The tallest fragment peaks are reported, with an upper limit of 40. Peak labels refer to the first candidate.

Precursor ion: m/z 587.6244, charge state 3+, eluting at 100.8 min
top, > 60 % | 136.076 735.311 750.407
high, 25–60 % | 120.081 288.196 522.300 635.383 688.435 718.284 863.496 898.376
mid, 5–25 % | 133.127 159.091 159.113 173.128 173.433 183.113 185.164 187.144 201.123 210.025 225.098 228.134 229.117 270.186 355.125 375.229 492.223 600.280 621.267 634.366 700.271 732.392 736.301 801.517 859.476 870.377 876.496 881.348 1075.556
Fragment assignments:
120.081: immonium F
133.127: y1-H2O
136.076: immonium Y
201.123: LD-CO internal
225.098: SH internal
229.117: LD internal
270.186: y2-H2O
288.196: y2
375.229: y3
492.223: b4
522.300: y4
621.267: b5
635.383: y5
718.284: b6-NH3
732.392: y6-H2O
735.311: b6
750.407: y6
863.496: y7
870.377: a7
881.348: b7-NH3
898.376: b7
Top candidate: K[Label:2H(4)]DDEENYLDLFSHK[Label:2H(4)] (99%)
PTMs: a SILAC label on K1 and a SILAC label on K14 | Elemental formula: C77H105[2H]8N19O28 | Precursor error: +0.5 ppm | Source protein: KH domain-containing, RNA-binding, signal transduction-associated protein 1 (KHDRBS1, Q07666) | Residues: 139-152

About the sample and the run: The sample is from Homo sapiens. Conditions of this sample: strain: HEK293T; material: cells; extract: FLAG pull-down of PP7-tagged RNA. The peptides come from proteins digested with trypsin. Peptides were fragmented with HCD and the spectra were recorded on Orbitrap Fusion.